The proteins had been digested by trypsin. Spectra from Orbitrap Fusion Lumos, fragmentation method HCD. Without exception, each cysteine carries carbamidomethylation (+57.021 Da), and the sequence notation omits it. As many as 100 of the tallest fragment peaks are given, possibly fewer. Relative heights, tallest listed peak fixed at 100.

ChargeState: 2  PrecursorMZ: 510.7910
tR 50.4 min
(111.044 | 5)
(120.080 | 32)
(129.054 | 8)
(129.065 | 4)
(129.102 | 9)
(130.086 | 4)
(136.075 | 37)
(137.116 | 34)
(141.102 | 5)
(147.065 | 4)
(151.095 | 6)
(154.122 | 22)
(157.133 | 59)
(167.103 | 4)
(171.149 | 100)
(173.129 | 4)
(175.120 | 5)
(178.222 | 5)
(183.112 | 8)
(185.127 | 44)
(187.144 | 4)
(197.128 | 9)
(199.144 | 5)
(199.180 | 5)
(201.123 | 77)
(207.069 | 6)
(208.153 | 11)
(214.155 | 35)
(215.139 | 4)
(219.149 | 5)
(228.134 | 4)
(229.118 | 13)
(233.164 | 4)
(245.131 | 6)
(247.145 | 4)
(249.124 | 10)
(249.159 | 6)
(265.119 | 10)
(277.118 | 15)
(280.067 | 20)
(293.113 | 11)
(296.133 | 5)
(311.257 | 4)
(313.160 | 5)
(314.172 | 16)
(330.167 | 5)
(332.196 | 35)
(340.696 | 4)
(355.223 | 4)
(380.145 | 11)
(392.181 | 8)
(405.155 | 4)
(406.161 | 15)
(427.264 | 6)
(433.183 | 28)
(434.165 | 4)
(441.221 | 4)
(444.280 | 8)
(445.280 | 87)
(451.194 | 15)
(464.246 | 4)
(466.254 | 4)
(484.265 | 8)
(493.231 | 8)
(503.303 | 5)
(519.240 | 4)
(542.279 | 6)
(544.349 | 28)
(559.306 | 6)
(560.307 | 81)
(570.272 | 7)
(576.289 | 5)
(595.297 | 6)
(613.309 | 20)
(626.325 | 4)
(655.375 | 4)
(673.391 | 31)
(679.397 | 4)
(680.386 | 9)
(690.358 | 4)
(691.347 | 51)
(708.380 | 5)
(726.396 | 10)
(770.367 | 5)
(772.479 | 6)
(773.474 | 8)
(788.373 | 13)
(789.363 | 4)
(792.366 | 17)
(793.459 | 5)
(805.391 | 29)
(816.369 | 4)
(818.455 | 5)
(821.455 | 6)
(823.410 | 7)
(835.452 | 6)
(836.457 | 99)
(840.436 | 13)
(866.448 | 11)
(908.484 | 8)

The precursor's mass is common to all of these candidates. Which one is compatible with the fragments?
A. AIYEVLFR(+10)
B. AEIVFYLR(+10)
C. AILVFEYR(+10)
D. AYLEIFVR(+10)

A, namely AIYEVLFR(+10).

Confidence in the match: near certain, 99%
Fragment ions: 120.080 (immonium F), 136.075 (immonium Y), 157.133 (a2), 185.127 (b2), 332.196 (y2), 392.181 (int YEV), 445.280 (y3), 544.349 (y4), 655.375 (y5-H2O), 673.391 (y5), 836.457 (b7)